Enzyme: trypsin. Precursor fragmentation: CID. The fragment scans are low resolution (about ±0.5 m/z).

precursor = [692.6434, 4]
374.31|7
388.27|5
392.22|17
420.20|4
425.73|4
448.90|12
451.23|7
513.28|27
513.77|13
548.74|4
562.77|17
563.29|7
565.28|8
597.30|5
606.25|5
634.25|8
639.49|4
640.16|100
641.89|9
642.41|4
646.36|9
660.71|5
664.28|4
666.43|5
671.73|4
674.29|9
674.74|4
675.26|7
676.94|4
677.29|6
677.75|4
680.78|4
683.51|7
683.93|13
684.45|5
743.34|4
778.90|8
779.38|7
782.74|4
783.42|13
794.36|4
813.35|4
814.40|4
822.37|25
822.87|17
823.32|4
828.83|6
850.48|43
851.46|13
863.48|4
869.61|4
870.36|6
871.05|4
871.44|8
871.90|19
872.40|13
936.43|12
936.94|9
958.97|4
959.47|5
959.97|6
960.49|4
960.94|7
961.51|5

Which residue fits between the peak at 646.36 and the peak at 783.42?
With a residue mass of 137.06, histidine (H) matches the gap of 137.06.

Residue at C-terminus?
That is lysine (K).

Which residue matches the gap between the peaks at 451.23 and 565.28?
Gap 114.05: asparagine (N), residue mass 114.04.

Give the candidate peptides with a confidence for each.
[+304.2071]-ILDHLEVSC[+57.0215]NK[+304.2071]PSTNK[+304.2071] (very high)

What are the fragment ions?
b4++ (392.22); b5++ (448.90); y1 (451.23); b6++ or b2-H2O (513.28); b7++ (562.77); y2 (565.28); b11+++ (640.16); y6++ (641.89); b3 (646.36); y3 (666.43); y8++ (778.90); b4 (783.42); y9++ (822.37); y5 (850.48); y5 iso1 (851.46); y10++ (871.90); y11++ (936.43)

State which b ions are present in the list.
b3, b4, b5, b7 and b11.

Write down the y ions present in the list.
y1, y2, y3, y5, y6, y8, y9, y10 and y11.

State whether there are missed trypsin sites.
No.